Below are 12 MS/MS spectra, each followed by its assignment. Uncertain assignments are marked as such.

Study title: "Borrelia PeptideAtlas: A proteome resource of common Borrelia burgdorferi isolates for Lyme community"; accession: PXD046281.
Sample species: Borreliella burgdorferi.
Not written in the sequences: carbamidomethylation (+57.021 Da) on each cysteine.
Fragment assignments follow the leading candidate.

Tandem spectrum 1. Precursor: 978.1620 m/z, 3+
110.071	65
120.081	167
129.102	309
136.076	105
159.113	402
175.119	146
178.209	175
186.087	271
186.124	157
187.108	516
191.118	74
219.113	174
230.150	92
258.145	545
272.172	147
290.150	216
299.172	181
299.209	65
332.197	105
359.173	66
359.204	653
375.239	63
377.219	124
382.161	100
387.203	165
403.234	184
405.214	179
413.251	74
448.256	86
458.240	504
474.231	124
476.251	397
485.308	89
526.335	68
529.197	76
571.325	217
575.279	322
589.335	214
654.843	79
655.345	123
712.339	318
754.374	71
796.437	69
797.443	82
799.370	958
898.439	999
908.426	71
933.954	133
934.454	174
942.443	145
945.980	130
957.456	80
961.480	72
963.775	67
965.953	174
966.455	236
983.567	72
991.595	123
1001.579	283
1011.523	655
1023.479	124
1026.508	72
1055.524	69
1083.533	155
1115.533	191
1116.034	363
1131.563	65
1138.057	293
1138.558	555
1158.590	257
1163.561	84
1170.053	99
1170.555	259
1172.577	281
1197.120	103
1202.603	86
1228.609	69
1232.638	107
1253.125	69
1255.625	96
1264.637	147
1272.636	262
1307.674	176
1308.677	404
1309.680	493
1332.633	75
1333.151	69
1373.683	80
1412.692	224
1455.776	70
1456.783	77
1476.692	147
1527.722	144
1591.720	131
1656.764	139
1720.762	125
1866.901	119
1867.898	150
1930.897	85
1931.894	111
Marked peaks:
| m/z | ion |
|---|---|
| 175.119 | y(1) +R |
| 272.172 | y(2) +P |
| 359.204 | y(3) +S |
| 474.231 | y(4) +D |
| 575.279 | y(5) +T |
| 712.339 | y(6) +H |
| 799.370 | y(7) +S |
| 898.439 | y(8) +V |
| 1011.523 | y(9) +I |
| 1158.590 | y(10) +F |
| 1272.636 | y(11) +N |
| 1476.692 | y(13) +GM(ox) |
| 1591.720 | y(14) +D |
| 1720.762 | y(15) +E |
| 1930.897 | y(17) +PI |
| 965.953 | y(17)²⁺ |
| 1115.533 | y(20)²⁺ +GKN |
| 1228.609 | y(22)²⁺ +II |
| 187.108 | b(2) +SV |
| 258.145 | b(3) +A |
| 405.214 | b(4) +F |
| 476.251 | b(5) +A |
| 589.335 | b(6) +I |
| 1001.579 | b(10) |
| 1455.776 | b(14) |
| 1412.692 | y(13)-CH4SO |
| 1527.722 | y(14)-CH4SO |
| 1656.764 | y(15)-CH4SO |
| 908.426 | y(16)-H2O²⁺ |
| 1866.901 | y(17)-CH4SO |
| 933.954 | y(17)-CH4SO²⁺ |
| 1083.533 | y(20)-CH4SO²⁺ |
| 1163.561 | y(21)-NH3²⁺ |
| 387.203 | b(4)-H2O |
| 458.240 | b(5)-H2O |
| 571.325 | b(6)-H2O |
| 983.567 | b(10)-H2O |
| 159.113 | a(2) |
| 230.150 | a(3) |
| 377.219 | a(4) |
| 448.256 | a(5) |
| 186.124 | int. GK |
| 191.118 | int. AF-CO |
| 219.113 | int. AF |
| 290.150 | int. AFA |
| 299.209 | int. IGK |
| 332.197 | int. FAI |
| 403.234 | int. AFAI |
| 413.251 | int. IGKN |
| 110.071 | imm H |
| 120.081 | imm F |
| 934.454 | y(17)-CH4SO²⁺+i |
| 966.455 | y(17)²⁺+i |
| 1116.034 | y(20)²⁺+i |
| 1456.783 | b(14)+i |
| 1867.898 | y(17)-CH4SO+i |
| 1931.894 | y(17)+i |
First choice: SVAFAIIGKNPIEDGM(ox)NFIVSHTDSPR as its M+1 isotope
Assignment confidence: fairly confident
Also possible: SVAFAIIGKN(deam)PIEDGM(ox)NFIVSHTDSPR [doubtful]
The extra dalton could be deamidation or an isotope peak.
Formula: C129H203N35O41S | Order not shown by the fragments: S1-V2, G8-N10, P11-I12, G15-M16

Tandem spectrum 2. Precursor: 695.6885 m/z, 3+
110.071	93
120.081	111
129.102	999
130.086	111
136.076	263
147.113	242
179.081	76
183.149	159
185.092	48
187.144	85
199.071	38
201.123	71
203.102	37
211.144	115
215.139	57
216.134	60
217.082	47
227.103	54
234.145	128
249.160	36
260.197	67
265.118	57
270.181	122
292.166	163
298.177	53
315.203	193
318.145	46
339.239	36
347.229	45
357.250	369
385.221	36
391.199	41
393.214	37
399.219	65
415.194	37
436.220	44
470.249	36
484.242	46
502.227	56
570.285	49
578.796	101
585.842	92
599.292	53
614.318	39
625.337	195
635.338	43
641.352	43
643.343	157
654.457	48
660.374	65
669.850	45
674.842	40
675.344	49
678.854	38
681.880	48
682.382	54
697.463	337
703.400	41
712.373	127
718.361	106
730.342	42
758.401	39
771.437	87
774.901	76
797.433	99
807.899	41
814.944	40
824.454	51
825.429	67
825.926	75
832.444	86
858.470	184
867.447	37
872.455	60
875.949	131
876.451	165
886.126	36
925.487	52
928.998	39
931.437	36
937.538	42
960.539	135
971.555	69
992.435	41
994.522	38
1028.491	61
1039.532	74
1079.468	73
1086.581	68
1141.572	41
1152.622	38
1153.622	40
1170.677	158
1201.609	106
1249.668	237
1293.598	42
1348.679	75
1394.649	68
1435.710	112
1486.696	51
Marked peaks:
| m/z | ion |
|---|---|
| 147.113 | y(1) +K |
| 260.197 | y(2) +L |
| 357.250 | y(3) +P |
| 643.343 | y(6) +GND |
| 771.437 | y(7) +K |
| 858.470 | y(8) +S |
| 971.555 | y(9) +L |
| 1086.581 | y(10) +D |
| 1201.609 | y(11) +D |
| 1348.679 | y(12) +F |
| 674.842 | y(12)²⁺ |
| 1435.710 | y(13) +S |
| 718.361 | y(13)²⁺ |
| 774.901 | y(14)²⁺ +L |
| 825.429 | y(15)²⁺ +T |
| 875.949 | y(16)²⁺ +T |
| 129.102 | y(1)-H2O |
| 130.086 | y(1)-NH3 |
| 339.239 | y(3)-H2O |
| 625.337 | y(6)-H2O |
| 415.194 | int. KGND |
| 120.081 | imm F |
| 136.076 | imm Y |
| 675.344 | y(12)²⁺+i |
| 825.926 | y(15)²⁺+i |
| 876.451 | y(16)²⁺+i |
First choice: (ac)-YKTTLSFDDLSKGNDPLK as its M+1 isotope
Assignment confidence: confident
Also possible: none
Formula: C93H146N22O32 | Order not shown by the fragments: Y1-K2, G13-D15

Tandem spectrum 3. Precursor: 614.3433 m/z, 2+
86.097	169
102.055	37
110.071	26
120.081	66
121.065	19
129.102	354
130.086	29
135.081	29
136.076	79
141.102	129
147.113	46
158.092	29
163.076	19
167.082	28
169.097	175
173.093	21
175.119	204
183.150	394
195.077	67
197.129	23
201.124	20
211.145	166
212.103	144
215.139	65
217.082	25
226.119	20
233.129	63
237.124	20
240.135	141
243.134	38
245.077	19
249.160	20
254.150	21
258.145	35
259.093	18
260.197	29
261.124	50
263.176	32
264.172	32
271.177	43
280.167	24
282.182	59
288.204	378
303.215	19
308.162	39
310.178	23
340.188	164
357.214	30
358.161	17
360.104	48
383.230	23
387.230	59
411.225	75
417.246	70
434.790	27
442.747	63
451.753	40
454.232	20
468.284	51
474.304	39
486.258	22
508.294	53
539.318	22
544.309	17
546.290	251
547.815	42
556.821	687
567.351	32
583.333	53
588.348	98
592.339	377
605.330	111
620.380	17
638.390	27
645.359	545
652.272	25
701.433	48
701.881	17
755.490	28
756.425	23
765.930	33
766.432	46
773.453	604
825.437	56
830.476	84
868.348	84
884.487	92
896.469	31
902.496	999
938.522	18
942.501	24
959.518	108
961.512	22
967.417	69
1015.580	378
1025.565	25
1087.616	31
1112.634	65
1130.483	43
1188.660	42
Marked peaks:
| m/z | ion |
|---|---|
| 175.119 | y(1) +R |
| 288.204 | y(2) +I |
| 417.246 | y(3) +E |
| 546.290 | y(4) +E |
| 645.359 | y(5) +V |
| 773.453 | y(6) +K |
| 387.230 | y(6)²⁺ |
| 902.496 | y(7) +E |
| 451.753 | y(7)²⁺ |
| 1015.580 | y(8) +I |
| 508.294 | y(8)²⁺ |
| 1112.634 | y(9) +P |
| 556.821 | y(9)²⁺ |
| 158.092 | y(1)-NH3 |
| 271.177 | y(2)-NH3 |
| 756.425 | y(6)-NH3 |
| 884.487 | y(7)-H2O |
| 442.747 | y(7)-H2O²⁺ |
| 547.815 | y(9)-H2O²⁺ |
| 183.150 | int. PI-CO |
| 211.145 | int. PI |
| 215.139 | int. IE-CO |
| 240.135 | int. EK-H2O |
| 243.134 | int. IE |
| 258.145 | int. EK |
| 259.093 | int. EE |
| 340.188 | int. PIE |
| 357.214 | int. EKV |
| 358.161 | int. VEE |
| 468.284 | int. PIEK |
| 486.258 | int. EKVE |
| 567.351 | int. PIEKV |
| 86.097 | imm L/I |
| 102.055 | imm E |
First choice: (ac)-APIEKVEEIR as its M+2 isotope
Assignment confidence: confident
Also possible: none
Formula: C54H92N14O18 | Order not shown by the fragments: none

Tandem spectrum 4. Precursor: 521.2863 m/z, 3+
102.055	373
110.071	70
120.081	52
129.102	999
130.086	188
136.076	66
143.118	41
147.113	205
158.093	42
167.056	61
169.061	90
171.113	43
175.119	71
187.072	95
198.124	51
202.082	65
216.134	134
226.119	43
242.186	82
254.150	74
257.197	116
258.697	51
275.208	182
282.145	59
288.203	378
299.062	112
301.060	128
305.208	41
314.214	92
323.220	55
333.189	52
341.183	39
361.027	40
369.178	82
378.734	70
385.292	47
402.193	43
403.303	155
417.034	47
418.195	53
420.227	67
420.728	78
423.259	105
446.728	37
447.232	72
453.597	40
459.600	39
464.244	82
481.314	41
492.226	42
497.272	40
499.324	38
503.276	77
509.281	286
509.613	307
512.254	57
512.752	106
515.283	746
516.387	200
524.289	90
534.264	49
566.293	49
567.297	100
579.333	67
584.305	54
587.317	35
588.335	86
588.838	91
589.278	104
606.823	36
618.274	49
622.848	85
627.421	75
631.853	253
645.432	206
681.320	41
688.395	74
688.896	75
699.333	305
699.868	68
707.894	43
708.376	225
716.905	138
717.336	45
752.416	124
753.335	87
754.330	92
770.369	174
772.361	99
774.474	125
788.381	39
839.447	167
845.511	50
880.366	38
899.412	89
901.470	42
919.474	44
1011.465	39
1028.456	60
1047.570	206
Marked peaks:
| m/z | ion |
|---|---|
| 147.113 | y(1) +K |
| 333.189 | y(2) +W |
| 631.853 | y(10)²⁺ |
| 688.395 | y(11)²⁺ +L |
| 716.905 | y(12)²⁺ +G |
| 187.072 | b(2) +(ac)-SG |
| 402.193 | b(7)²⁺ |
| 515.283 | b(9)²⁺ +IL |
| 708.376 | b(12)²⁺ +SIW |
| 129.102 | y(1)-H2O |
| 130.086 | y(1)-NH3 |
| 622.848 | y(10)-H2O²⁺ |
| 707.894 | y(12)-H2O²⁺ |
| 169.061 | b(2)-H2O |
| 282.145 | b(3)-H2O |
| 606.823 | b(11)-NH3²⁺ |
| 699.868 | b(12)-NH3²⁺ |
| 102.055 | a(1) |
| 314.214 | int. SIL |
| 688.896 | y(11)²⁺+i |
First choice: (ac)-SGLEMRSILSIWK
Assignment confidence: confident
Also possible: none
Formula: C70H116N18O20S | Order not shown by the fragments: E4-S7, S10-I11

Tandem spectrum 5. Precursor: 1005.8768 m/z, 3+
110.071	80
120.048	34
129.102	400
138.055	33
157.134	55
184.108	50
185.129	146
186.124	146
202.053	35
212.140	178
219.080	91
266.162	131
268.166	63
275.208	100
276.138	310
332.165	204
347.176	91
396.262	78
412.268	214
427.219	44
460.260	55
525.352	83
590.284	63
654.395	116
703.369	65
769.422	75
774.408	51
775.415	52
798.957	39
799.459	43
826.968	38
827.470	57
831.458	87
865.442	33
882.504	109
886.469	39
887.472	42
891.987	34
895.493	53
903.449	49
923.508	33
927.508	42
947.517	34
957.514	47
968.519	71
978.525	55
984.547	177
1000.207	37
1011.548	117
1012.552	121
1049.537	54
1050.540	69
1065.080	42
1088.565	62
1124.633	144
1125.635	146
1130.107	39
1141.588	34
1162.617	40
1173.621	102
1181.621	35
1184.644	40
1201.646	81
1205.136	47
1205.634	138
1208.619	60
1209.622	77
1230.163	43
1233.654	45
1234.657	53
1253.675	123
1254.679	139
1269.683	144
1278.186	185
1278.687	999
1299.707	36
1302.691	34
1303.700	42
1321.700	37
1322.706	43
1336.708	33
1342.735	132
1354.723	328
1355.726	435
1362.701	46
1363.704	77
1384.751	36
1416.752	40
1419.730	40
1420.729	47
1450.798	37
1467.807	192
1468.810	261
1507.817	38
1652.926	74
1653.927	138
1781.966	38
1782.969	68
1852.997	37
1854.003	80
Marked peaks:
| m/z | ion |
|---|---|
| 275.208 | y(2) +KK |
| 412.268 | y(3) +H |
| 525.352 | y(4) +I |
| 654.395 | y(5) +E |
| 769.422 | y(6) +D |
| 882.504 | y(7) +L |
| 1011.548 | y(8) +E |
| 1124.633 | y(9) +L |
| 1253.675 | y(10) +E |
| 1354.723 | y(11) +T |
| 1467.807 | y(12) +I |
| 1652.926 | y(14) +GK |
| 826.968 | y(14)²⁺ |
| 1781.966 | y(15) +E |
| 1852.997 | y(16) +A |
| 1065.080 | y(18)²⁺ +YL |
| 1278.186 | y(22)²⁺ |
| 185.129 | b(2) +IA |
| 332.165 | b(3) +M(ox) |
| 460.260 | b(4) +K |
| 886.469 | b(8) |
| 1049.537 | b(9) +Y |
| 1162.617 | b(10) +L |
| 1233.654 | b(11) +A |
| 1362.701 | b(12) +E |
| 1419.730 | b(13) +G |
| 774.408 | b(14)²⁺ +K |
| 129.102 | y(1)-H2O |
| 1336.708 | y(11)-H2O |
| 1269.683 | y(22)-NH3²⁺ |
| 268.166 | b(3)-CH4SO |
| 396.262 | b(4)-CH4SO |
| 1355.726 | b(13)-CH4SO |
| 157.134 | a(2) |
| 1507.817 | precursor²⁺ |
| 347.176 | int. AM(ox)K |
| 427.219 | int. PLSE |
| 590.284 | int. PLSEY |
| 703.369 | int. PLSEYL |
| 110.071 | imm H |
| 827.470 | y(14)²⁺+i |
| 887.472 | b(8)+i |
| 1012.552 | y(8)+i |
| 1050.540 | b(9)+i |
| 1125.635 | y(9)+i |
| 1234.657 | b(11)+i |
| 1254.679 | y(10)+i |
| 1278.687 | y(22)²⁺+i |
| 1363.704 | b(12)+i |
| 1420.729 | b(13)+i |
| 1468.810 | y(12)+i |
| 1653.927 | y(14)+i |
| 1782.969 | y(15)+i |
| 1854.003 | y(16)+i |
First choice: IAM(ox)KPLSEYLAEGKITELELDEIHKK as its M+1 isotope
Assignment confidence: confident
Also possible: none
Formula: C135H224N32O43S | Order not shown by the fragments: I1-A2, P5-E8

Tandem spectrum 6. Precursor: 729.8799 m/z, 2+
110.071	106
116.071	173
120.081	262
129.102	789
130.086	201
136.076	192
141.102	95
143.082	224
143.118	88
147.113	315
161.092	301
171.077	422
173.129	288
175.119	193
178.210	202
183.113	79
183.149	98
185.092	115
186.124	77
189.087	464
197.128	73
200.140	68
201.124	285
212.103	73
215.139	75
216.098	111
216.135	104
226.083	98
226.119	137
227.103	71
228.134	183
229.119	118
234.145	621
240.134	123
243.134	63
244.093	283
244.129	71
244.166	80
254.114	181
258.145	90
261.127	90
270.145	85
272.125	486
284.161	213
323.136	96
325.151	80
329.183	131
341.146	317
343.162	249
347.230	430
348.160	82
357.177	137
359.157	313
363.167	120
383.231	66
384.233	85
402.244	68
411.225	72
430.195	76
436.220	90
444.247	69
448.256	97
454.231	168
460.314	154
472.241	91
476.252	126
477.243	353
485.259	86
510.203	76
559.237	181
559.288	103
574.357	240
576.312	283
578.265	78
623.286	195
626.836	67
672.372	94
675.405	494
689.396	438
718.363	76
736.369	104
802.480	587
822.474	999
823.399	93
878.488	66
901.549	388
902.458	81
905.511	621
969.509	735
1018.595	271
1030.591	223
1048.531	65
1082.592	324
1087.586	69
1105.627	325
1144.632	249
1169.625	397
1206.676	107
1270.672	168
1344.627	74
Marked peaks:
| m/z | ion |
|---|---|
| 147.113 | y(1) +K |
| 234.145 | y(2) +S |
| 347.230 | y(3) +L |
| 460.314 | y(4) +I |
| 574.357 | y(5) +N |
| 675.405 | y(6) +T |
| 822.474 | y(7) +F |
| 969.509 | y(8) +M(ox) |
| 485.259 | y(8)²⁺ |
| 1082.592 | y(9) +L |
| 1169.625 | y(10) +S |
| 1270.672 | y(11) +T |
| 189.087 | b(2) +ST |
| 129.102 | y(1)-H2O |
| 130.086 | y(1)-NH3 |
| 216.135 | y(2)-H2O |
| 905.511 | y(8)-CH4SO |
| 476.252 | y(8)-H2O²⁺ |
| 1018.595 | y(9)-CH4SO |
| 1105.627 | y(10)-CH4SO |
| 576.312 | y(10)-H2O²⁺ |
| 1206.676 | y(11)-CH4SO |
| 626.836 | y(11)-H2O²⁺ |
| 171.077 | b(2)-H2O |
| 272.125 | b(3)-H2O |
| 359.157 | b(4)-H2O |
| 472.241 | b(5)-H2O |
| 1048.531 | b(10)-CH4SO |
| 161.092 | a(2) |
| 329.183 | int. TNI |
| 348.160 | int. SLM(ox) |
| 363.167 | int. FTN |
| 510.203 | int. M(ox)FTN |
| 120.081 | imm F |
First choice: STTSLM(ox)FTNILSK
Assignment confidence: confident
Also possible: none
Formula: C63H107N15O22S | Order not shown by the fragments: S1-T2

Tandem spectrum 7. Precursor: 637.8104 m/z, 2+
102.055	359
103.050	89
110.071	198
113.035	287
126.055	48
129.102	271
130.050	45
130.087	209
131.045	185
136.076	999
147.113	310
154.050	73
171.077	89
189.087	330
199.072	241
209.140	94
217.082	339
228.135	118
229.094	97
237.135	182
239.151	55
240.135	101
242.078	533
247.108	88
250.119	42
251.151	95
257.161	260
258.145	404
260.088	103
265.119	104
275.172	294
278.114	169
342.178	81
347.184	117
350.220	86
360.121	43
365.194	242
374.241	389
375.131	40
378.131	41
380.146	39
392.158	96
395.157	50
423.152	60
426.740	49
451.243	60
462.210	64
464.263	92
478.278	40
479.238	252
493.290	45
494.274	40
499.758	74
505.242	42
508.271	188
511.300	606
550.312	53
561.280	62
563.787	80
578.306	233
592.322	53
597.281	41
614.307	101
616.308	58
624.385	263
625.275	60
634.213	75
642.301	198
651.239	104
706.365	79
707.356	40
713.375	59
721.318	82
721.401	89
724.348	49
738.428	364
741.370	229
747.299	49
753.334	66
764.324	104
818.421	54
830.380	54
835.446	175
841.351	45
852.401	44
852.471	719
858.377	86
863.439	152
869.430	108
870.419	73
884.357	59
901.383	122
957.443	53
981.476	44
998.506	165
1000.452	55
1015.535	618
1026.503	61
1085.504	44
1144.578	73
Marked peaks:
| m/z | ion |
|---|---|
| 147.113 | y(1) +K |
| 275.172 | y(2) +Q |
| 374.241 | y(3) +V |
| 511.300 | y(4) +H |
| 624.385 | y(5) +L |
| 738.428 | y(6) +N |
| 852.471 | y(7) +N |
| 426.740 | y(7)²⁺ |
| 1015.535 | y(8) +Y |
| 508.271 | y(8)²⁺ |
| 1144.578 | y(9) +E |
| 130.050 | b(1) +(ac)-S |
| 129.102 | y(1)-H2O |
| 130.087 | y(1)-NH3 |
| 257.161 | y(2)-H2O |
| 258.145 | y(2)-NH3 |
| 493.290 | y(4)-H2O |
| 494.274 | y(4)-NH3 |
| 721.401 | y(6)-NH3 |
| 835.446 | y(7)-NH3 |
| 998.506 | y(8)-NH3 |
| 499.758 | y(8)-NH3²⁺ |
| 563.787 | y(9)-H2O²⁺ |
| 102.055 | a(1) |
| 209.140 | int. HV-CO |
| 228.135 | int. NL |
| 229.094 | int. NN |
| 237.135 | int. HV |
| 250.119 | int. YN-CO |
| 251.151 | int. LH |
| 278.114 | int. YN |
| 342.178 | int. NNL |
| 350.220 | int. LHV |
| 365.194 | int. NLH |
| 392.158 | int. YNN |
| 464.263 | int. NLHV |
| 478.278 | int. LHVQ |
| 479.238 | int. NNLH |
| 505.242 | int. YNNL |
| 110.071 | imm H |
| 136.076 | imm Y |
First choice: (ac)-SEYNNLHVQK as its M+1 isotope
Assignment confidence: fairly confident
Also possible: none
Formula: C55H84N16O19 | Order not shown by the fragments: none

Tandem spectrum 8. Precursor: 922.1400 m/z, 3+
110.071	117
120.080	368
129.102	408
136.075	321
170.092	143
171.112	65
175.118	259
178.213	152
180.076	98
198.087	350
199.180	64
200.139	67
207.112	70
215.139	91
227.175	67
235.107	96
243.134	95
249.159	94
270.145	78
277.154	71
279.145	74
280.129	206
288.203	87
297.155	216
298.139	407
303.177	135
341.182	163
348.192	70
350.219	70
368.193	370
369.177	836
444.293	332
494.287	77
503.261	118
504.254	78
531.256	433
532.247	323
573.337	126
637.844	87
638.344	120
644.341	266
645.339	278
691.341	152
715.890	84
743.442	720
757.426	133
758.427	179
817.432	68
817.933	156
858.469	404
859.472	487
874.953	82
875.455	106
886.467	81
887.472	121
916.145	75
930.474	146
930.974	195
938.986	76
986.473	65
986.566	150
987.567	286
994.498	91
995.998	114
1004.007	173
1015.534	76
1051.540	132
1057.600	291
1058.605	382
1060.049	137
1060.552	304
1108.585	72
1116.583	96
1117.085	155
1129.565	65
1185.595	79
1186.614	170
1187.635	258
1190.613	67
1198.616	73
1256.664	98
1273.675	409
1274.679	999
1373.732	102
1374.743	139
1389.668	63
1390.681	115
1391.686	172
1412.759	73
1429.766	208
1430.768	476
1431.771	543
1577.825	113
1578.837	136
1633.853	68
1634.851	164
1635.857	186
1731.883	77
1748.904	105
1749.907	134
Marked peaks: nothing assigned
First choice: unassigned

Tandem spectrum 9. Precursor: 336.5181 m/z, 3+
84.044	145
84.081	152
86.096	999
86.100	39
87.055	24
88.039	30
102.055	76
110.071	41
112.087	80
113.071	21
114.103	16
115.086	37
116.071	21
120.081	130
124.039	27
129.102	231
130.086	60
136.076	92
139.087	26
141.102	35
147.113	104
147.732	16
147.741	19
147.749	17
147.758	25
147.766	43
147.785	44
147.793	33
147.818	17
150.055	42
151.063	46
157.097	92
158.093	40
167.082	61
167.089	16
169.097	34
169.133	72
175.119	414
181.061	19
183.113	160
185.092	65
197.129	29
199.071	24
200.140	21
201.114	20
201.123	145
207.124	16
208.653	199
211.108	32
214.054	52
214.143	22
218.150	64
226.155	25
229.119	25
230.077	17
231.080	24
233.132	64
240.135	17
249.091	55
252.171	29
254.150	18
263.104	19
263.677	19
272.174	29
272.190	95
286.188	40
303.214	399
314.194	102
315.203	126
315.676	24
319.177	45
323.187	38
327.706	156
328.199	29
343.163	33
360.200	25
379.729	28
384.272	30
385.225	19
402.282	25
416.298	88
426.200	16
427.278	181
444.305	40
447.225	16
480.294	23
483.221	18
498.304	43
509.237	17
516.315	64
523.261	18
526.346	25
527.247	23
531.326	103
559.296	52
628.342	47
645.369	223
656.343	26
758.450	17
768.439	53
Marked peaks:
| m/z | ion |
|---|---|
| 175.119 | y(1) +R |
| 303.214 | y(2) +K |
| 416.298 | y(3) +I |
| 208.653 | y(3)²⁺ |
| 531.326 | y(4) +D |
| 645.369 | y(5) +N |
| 323.187 | y(5)²⁺ |
| 758.450 | y(6) +I |
| 379.729 | y(6)²⁺ |
| 249.091 | b(2) +TM(ox) |
| 158.093 | y(1)-NH3 |
| 286.188 | y(2)-NH3 |
| 200.140 | y(3)-NH3²⁺ |
| 628.342 | y(5)-NH3 |
| 185.092 | b(2)-CH4SO |
| 231.080 | b(2)-H2O |
| 527.247 | b(5)-CH4SO |
| 201.123 | int. DI-CO |
| 229.119 | int. DI |
| 230.077 | int. ND |
| 343.163 | int. IND |
| 84.081 | imm K-NH3 |
| 86.096 | imm L/I |
| 87.055 | imm N |
| 88.039 | imm D |
| 112.087 | imm R-NH3 |
First choice: TM(ox)INDIKR as its M+1 isotope
Assignment confidence: confident
Also possible: none
Formula: C41H75N13O14S | Order not shown by the fragments: T1-M2

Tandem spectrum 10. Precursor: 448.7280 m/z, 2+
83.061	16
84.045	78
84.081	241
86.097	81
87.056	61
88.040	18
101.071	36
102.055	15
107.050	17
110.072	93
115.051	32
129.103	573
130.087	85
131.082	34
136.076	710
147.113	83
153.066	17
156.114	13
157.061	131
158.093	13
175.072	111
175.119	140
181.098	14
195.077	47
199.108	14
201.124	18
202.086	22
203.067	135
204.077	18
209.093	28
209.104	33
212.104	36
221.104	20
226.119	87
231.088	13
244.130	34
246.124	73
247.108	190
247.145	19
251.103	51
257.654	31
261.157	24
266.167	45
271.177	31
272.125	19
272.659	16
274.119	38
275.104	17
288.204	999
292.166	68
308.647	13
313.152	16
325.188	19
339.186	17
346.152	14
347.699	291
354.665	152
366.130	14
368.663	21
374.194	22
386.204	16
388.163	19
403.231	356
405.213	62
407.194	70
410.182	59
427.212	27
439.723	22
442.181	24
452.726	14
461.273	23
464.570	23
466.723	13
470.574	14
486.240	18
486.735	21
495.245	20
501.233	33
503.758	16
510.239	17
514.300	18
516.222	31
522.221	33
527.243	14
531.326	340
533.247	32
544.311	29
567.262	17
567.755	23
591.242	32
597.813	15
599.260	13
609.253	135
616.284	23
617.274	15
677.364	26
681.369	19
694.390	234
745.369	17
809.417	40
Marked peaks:
| m/z | ion |
|---|---|
| 175.119 | y(1) +R |
| 288.204 | y(2) +L |
| 403.231 | y(3) +D |
| 531.326 | y(4) +K |
| 266.167 | y(4)²⁺ |
| 694.390 | y(5) +Y |
| 347.699 | y(5)²⁺ |
| 809.417 | y(6) +N(deam) |
| 405.213 | y(6)²⁺ |
| 203.067 | b(2) +SN(deam) |
| 366.130 | b(3) +Y |
| 609.253 | b(5) +KD |
| 158.093 | y(1)-NH3 |
| 271.177 | y(2)-NH3 |
| 386.204 | y(3)-NH3 |
| 514.300 | y(4)-NH3 |
| 257.654 | y(4)-NH3²⁺ |
| 677.364 | y(5)-NH3 |
| 339.186 | y(5)-NH3²⁺ |
| 591.242 | b(5)-H2O |
| 175.072 | a(2) |
| 439.723 | precursor-H2O²⁺ |
| 244.130 | int. KD |
| 292.166 | int. YK |
| 407.194 | int. N(deam)YK |
| 522.221 | int. N(deam)YKD |
| 84.081 | imm K-NH3 |
| 86.097 | imm L/I |
| 88.040 | imm D |
| 136.076 | imm Y |
First choice: SN(deam)YKDLR
Assignment confidence: confident
Also possible: none
Formula: C38H61N11O14 | Order not shown by the fragments: none

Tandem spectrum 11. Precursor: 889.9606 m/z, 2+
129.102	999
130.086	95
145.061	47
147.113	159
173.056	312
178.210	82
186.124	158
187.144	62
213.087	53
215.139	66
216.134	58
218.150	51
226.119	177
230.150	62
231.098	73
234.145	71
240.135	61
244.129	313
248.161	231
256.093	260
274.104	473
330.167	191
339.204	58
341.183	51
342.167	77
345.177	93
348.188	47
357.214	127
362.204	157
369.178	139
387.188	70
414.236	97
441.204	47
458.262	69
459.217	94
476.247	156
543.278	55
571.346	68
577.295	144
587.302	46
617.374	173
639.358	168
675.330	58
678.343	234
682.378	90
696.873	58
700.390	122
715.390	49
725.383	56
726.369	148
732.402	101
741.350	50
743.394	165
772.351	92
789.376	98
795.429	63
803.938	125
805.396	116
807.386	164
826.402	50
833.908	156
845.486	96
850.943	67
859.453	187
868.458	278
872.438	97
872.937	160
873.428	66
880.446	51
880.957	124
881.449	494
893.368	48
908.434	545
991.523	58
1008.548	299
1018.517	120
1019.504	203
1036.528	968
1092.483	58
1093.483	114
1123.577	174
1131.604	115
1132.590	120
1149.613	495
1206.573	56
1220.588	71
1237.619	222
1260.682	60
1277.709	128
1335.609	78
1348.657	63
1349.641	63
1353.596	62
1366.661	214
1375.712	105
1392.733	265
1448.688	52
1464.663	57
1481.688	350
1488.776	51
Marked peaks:
| m/z | ion |
|---|---|
| 147.113 | y(1) +K |
| 248.161 | y(2) +T |
| 362.204 | y(3) +N |
| 476.247 | y(4) +N |
| 577.295 | y(5) +T |
| 678.343 | y(6) +T |
| 807.386 | y(7) +E |
| 908.434 | y(8) +T |
| 1036.528 | y(9) +K |
| 1149.613 | y(10) +I |
| 1277.709 | y(11) +K |
| 639.358 | y(11)²⁺ |
| 1392.733 | y(12) +D |
| 696.873 | y(12)²⁺ |
| 803.938 | y(14)²⁺ +TL |
| 129.102 | y(1)-H2O |
| 130.086 | y(1)-NH3 |
| 230.150 | y(2)-H2O |
| 345.177 | y(3)-NH3 |
| 459.217 | y(4)-NH3 |
| 789.376 | y(7)-H2O |
| 1018.517 | y(9)-H2O |
| 1019.504 | y(9)-NH3 |
| 1131.604 | y(10)-H2O |
| 1132.590 | y(10)-NH3 |
| 1260.682 | y(11)-NH3 |
| 1375.712 | y(12)-NH3 |
| 795.429 | y(14)-NH3²⁺ |
| 880.957 | precursor-NH3²⁺ |
| 330.167 | int. TLD |
| 357.214 | int. LDK |
| 458.262 | int. TLDK |
| 881.449 | precursor-NH3²⁺+i |
First choice: (ac)-ETLDKIKTETTNNTK as its M+1 isotope
Assignment confidence: confident
Also possible: none
Formula: C74H128N20O30 | Order not shown by the fragments: T2-L3

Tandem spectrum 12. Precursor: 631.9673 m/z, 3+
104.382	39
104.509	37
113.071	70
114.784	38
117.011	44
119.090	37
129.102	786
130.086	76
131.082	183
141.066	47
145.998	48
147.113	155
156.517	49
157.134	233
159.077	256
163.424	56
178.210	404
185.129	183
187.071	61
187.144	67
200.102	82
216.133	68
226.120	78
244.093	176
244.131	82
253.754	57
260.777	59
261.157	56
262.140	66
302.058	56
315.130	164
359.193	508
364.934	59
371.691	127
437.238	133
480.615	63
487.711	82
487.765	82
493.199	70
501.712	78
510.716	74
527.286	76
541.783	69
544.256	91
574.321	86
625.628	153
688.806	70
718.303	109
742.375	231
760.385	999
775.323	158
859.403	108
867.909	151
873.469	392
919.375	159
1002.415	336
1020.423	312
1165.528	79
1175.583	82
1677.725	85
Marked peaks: nothing assigned
First choice: unidentified